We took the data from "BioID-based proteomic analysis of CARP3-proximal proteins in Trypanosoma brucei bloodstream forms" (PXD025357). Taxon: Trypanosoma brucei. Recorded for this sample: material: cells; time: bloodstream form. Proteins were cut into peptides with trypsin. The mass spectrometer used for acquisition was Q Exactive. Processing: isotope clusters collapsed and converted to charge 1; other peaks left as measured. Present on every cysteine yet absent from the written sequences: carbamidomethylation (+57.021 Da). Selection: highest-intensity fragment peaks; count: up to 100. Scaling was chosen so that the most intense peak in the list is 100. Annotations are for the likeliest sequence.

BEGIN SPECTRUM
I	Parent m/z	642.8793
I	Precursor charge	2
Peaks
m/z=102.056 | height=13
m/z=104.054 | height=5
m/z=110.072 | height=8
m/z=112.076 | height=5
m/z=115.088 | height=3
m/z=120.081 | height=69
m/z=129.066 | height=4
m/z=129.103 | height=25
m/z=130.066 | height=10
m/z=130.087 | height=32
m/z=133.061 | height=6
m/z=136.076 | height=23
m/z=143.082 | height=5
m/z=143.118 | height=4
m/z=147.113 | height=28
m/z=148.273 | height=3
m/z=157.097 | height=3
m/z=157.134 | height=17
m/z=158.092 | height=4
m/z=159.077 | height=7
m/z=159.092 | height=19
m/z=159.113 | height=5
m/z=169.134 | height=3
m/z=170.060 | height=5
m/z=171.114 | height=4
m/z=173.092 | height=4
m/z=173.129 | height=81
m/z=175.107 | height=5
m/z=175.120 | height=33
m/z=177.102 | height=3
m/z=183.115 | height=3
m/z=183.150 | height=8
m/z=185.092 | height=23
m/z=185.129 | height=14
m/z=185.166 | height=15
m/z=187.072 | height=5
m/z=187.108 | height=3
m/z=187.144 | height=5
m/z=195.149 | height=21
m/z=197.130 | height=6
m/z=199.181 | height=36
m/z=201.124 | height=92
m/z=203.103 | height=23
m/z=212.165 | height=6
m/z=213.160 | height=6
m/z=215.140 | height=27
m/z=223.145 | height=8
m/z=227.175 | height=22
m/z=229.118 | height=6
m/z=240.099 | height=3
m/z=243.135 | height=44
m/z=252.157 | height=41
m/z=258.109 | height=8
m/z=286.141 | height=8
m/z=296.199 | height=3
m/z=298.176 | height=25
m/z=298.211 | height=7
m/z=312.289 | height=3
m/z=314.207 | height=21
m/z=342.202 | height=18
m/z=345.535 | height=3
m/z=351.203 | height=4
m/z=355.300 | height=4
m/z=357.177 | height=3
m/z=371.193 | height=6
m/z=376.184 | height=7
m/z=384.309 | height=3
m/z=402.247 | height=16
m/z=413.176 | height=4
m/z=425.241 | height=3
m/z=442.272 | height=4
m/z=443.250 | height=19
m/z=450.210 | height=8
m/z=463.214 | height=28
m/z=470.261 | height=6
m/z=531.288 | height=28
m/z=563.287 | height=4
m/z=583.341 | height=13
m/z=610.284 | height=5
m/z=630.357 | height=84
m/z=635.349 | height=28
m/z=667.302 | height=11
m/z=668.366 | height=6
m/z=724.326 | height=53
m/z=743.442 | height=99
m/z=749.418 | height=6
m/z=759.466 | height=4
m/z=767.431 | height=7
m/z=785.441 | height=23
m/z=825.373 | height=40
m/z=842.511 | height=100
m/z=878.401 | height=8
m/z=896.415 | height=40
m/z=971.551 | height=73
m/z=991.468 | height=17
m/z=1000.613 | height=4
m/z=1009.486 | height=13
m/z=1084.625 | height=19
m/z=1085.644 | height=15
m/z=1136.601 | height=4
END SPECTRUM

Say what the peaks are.
mz,ion
842.511,y7
743.442,y6
201.124,b2
630.357,y5
173.129,a2
971.551,y8
175.120,y1
531.288,y4
314.207,b3
443.250,b4
1084.625,y9
342.202,LEV internal
402.247,y3
102.056,E immonium
158.092,y1-NH3
357.177,ENL internal
296.199,b3-H2O
425.241,b4-H2O
183.115,b2-H2O

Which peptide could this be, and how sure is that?
1. SLLEVLVENLR (prob. 99%)

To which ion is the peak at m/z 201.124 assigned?
m/z 201.124 = b2; the first 2 residues (SL), charge 1+.

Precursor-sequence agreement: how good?
Calculation gives m/z 642.8797, hence an error of -0.7 ppm.

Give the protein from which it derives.
WHIM2 domain-containing protein (Tb10.70.1570, Q38B59), residues 548 to 558.

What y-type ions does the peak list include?
y1, y3, y4, y5, y6, y7, y8 and y9.